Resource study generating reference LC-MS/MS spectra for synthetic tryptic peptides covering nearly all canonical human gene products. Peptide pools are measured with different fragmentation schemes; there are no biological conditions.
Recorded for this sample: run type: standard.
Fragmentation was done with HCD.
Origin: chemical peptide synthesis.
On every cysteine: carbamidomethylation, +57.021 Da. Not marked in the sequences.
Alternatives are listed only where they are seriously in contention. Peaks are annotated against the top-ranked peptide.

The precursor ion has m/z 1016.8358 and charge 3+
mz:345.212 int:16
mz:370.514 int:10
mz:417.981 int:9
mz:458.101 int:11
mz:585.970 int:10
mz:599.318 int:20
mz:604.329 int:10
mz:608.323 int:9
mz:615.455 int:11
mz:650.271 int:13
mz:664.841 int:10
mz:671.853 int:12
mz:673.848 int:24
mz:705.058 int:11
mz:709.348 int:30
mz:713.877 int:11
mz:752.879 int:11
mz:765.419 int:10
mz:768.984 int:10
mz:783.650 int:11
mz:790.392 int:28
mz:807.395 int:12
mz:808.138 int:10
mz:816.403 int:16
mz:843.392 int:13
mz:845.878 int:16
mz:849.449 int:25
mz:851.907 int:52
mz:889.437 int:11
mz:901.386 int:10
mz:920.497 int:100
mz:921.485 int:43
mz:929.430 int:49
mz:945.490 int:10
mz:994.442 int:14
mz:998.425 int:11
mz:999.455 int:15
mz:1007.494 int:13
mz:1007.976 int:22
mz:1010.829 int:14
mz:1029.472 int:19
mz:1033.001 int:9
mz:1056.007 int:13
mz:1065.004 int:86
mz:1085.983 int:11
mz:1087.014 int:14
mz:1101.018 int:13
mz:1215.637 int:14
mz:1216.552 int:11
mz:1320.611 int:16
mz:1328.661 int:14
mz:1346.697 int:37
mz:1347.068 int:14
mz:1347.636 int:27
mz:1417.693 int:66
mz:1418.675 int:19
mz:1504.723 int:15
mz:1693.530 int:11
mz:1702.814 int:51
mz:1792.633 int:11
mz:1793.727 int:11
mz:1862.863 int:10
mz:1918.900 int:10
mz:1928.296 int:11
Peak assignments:
- y(3) +PTK, 345.212
- y(6) +ATS, 604.329
- y(8) +GE, 790.392
- y(13), 1320.611
- y(14) +P, 1417.693
- y(14) 2+, 709.348
- y(15) +S, 1504.723
- y(17) +PT, 1702.814
- y(17) 2+, 851.907
- y(21) 2+, 1065.004
- b(6), 599.318
- b(8) +HL, 849.449
- b(9) +A, 920.497
- b(12) +PPT, 1215.637
- b(12) 2+, 608.323
- b(13) +M, 1346.697
- b(13) 2+, 673.848
- b(16) 2+ +PTS, 816.403
- y(12)-NH3, 1216.552
- y(17)-NH3 2+, 843.392
- y(21)-H2O 2+, 1056.007
- b(13)-H2O, 1328.661
- b(13)-H2O 2+, 664.841
- b(16)-H2O 2+, 807.395
- b(20)-H2O 2+, 1007.494
- b(20)-NH3 2+, 1007.976
- precursor-H2O 3+, 1010.829
Proposed sequence: TGPSKQHLAPPTMPTSPSSEQVGEATSPTK - 0.90
Elemental formula: C129H210N36O47S; Precursor error: -0.5 ppm; Neutral mass: 3047.486 Da; Order not fixed by the main ion series: T1-Q6, H7-L8, P10-T12, P14-T15, S18-V22, G23-E24, A25-S27, P28-K30